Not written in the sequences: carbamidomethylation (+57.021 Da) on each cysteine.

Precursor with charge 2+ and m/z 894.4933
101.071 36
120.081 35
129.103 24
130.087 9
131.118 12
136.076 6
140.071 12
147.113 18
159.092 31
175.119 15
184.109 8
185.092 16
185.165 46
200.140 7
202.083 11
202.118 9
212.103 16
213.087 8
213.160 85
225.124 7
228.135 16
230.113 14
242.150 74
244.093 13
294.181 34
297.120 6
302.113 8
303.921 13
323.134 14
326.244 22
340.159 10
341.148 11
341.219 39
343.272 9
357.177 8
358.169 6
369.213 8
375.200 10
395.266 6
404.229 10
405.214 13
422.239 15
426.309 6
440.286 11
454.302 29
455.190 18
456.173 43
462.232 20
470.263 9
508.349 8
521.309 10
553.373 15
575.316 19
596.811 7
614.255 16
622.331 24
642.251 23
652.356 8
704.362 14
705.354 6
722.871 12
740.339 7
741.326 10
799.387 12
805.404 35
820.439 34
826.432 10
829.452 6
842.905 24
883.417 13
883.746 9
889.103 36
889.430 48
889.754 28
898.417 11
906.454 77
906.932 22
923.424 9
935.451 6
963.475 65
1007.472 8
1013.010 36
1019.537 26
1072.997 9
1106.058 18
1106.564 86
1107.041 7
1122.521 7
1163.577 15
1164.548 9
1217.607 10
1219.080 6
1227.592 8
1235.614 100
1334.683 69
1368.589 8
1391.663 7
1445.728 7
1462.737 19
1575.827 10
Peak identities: 101.07 (imm(Q)), 175.12 (y1), 185.17 (a2), 213.16 (b2), 326.24 (b3), 341.22 (internal-VLQ), 357.18 (internal-QVE), 358.17 (y3-NH3), 375.20 (y3), 426.31 (a4), 440.29 (internal-VLQV), 454.30 (b4), 462.23 (y4), 470.26 (internal-LQVE), 553.37 (b5), 575.32 (y5), 704.36 (y6), 722.87 (y13-H2O++), 805.40 (y7), 889.43 (y8-NH3), 906.45 (y8), 1019.54 (y9), 1106.56 (y10), 1217.61 (y11-H2O), 1235.61 (y11), 1334.68 (y12), 1462.74 (y13), 1575.83 (y14)
Ranking:
1. LVLQVESLTTELSAER [high]
Mods: none
Mass error: +2.5 ppm
Share of listed intensity explained: 44%
Bond coverage: 13 of 15
Source protein: Myosin-14 (Myh14, Q6URW6)
Organism: Mus musculus
Precursor neutral mass: 1786.972 Da
Stretches of unproven order: L1-V2, A14-E15

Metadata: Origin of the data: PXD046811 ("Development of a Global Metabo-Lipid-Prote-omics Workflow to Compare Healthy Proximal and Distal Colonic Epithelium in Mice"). Taxon: Mus musculus. Experimental condition: genotype: wild type; health: healthy. The proteins underwent trypsin digestion. How were the spectra acquired? On Q Exactive HF-X, using HCD.